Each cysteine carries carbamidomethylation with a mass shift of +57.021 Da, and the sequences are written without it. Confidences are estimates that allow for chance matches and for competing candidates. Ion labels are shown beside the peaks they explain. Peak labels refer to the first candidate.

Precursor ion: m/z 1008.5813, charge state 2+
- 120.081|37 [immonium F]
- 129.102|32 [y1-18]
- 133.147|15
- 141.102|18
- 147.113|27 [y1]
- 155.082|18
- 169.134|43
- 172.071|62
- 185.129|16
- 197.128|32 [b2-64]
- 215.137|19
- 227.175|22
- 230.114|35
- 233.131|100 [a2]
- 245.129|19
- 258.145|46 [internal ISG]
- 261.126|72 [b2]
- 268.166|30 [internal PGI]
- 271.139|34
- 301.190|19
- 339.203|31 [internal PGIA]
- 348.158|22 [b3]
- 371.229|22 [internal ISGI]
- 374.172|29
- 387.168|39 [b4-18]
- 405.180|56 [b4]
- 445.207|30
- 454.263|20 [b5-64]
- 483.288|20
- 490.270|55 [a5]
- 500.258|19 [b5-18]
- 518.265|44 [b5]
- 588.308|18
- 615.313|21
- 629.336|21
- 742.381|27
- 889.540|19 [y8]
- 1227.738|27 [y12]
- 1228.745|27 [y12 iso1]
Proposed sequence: M[Oxidation]ISGILASPGIAFGQALLLK [90%]
Elemental formula: C93H158N22O25S
Calculated monoisotopic mass: 2015.1489 Da
Matched intensity: 61%
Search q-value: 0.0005
Species: Proteus mirabilis
Precursor neutral mass: 2015.148 Da

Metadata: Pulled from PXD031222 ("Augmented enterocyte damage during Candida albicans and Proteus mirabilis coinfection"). Organisms in this study: Candida albicans and Proteus mirabilis HI4320. Conditions of this sample: strain: HI4320; medium: KBM cell culture medium; treatment: none (unconditioned medium); time: 5 h. Proteins were digested with trypsin. Note that the instrument was Q Exactive HF.